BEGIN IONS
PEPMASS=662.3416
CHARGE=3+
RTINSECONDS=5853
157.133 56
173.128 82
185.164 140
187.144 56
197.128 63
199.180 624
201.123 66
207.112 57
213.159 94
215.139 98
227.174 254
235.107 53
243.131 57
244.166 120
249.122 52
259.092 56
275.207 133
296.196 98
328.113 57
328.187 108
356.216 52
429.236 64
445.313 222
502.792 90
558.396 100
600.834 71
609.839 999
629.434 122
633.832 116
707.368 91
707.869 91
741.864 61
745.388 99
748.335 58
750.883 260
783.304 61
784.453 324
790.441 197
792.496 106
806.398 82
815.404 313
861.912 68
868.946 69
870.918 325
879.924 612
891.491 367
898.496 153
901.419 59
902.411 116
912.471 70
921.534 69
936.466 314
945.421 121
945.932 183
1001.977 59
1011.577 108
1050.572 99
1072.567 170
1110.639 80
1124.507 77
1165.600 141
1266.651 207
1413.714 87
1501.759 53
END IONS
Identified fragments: y2 (275.207) | y4 (445.313) | y5 (558.396) | y6 (629.434) | y7 (792.496) | y8 (921.534) | y9 (1050.572) | y10 (1165.600) | y11 (1266.651) | y11++ (633.832) | y12 (1413.714) | y12++ (707.368) | y13++ (750.883) | y14++ (815.404) | y15++ (879.924) | y16++ (936.466) | b2 (227.174) | b3 (356.216) | y14-H2O++ (806.398) | y15-H2O++ (870.918) | a2 (199.180) | internal SF-CO (207.112) | internal LE-CO (215.139) | internal SF (235.107) | internal LE (243.131) | internal FT (249.122) | internal EE (259.092) | y12++ 13C (707.869)
Match: ILEESFTDEEYAIAVKK
Est. probability: 99%
Mods: none | Elemental formula: C90H141N19O31 | Monoisotopic mass: 1984.0041 Da

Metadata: The protease used was trypsin. The mass spectrometer was Orbitrap Fusion.